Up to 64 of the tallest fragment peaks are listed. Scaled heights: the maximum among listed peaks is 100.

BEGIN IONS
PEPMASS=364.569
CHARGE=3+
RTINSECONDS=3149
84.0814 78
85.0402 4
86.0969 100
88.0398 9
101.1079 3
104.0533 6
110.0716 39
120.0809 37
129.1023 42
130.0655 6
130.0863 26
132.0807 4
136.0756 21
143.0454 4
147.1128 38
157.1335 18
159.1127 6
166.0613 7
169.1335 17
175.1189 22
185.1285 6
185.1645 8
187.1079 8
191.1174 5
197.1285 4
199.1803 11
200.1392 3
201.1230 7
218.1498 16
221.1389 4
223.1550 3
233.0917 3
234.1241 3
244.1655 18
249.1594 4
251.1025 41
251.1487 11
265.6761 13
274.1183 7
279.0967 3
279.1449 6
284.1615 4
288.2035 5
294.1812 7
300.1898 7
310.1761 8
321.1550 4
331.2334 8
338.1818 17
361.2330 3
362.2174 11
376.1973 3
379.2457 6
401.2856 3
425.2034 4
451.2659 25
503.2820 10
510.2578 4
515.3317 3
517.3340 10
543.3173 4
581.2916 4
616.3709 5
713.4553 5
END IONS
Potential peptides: {"KIHPVSVLAK": "99%"}
Elemental formula: C51H90N14O12; Explained intensity: 49%; Bonds covered: 5 of 9; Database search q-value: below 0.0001; Precursor neutral mass: 1090.685 Da
Assignments: 86.0969 -> L/I immonium, 84.0814 -> K-NH3 immonium, 129.1023 -> y1-H2O, 110.0716 -> H immonium, 147.1128 -> y1, 130.0863 -> y1-NH3, 218.1498 -> y2, 362.2174 -> b3-NH3, 517.3340 -> y5, 331.2334 -> y3, 300.1898 -> y6-NH3²⁺, 201.1230 -> y2-NH3, 379.2457 -> b3, 713.4553 -> y7, 284.1615 -> internal-PVS, 101.1079 -> a1, 200.1392 -> y2-H2O, 361.2330 -> b3-H2O

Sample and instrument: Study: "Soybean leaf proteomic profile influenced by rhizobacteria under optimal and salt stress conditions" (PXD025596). Taxonomy: Glycine max. Experimental condition: material: leaf; setting: growth chamber, vermiculite; time: 28 days after planting. The protease used was trypsin. The mass spectrometer used for acquisition was Q Exactive HF.